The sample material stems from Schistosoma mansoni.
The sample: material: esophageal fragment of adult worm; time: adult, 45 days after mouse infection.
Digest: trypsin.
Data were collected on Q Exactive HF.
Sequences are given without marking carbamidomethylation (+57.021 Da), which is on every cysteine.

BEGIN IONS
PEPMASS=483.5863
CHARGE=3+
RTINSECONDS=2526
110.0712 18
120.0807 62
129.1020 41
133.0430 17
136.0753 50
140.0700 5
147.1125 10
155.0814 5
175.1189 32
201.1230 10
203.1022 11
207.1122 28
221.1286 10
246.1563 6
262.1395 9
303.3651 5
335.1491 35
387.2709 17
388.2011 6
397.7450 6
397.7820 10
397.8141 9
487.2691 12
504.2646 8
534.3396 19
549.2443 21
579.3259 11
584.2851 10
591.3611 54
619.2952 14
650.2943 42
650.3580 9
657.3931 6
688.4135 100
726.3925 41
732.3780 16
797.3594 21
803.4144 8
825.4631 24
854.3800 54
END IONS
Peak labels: 175.1189 y1, 387.2709 y3, 534.3396 y4, 591.3611 y5, 688.4135 y6, 388.2011 b3, 487.2691 b4, 120.0807 b2-H2O 2+, 584.2851 b5-NH3, 133.0430 imm C(cam)
Best match: KQMVNCPGFLVR
Reliability: 0.99
Chemical formula: C63H105N19O16S2; Calculated mass: 1447.7428 Da; Backbone bonds with an ion: 7 of 11; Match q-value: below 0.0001; Protein's organism: Schistosoma mansoni; Neutral mass: 1447.737 Da
Likely also present: LGFTVDCR (2+, m/z 484.24): 335.1491 y2, 549.2443 y4, 650.2943 y5, 797.3594 y6, 854.3800 y7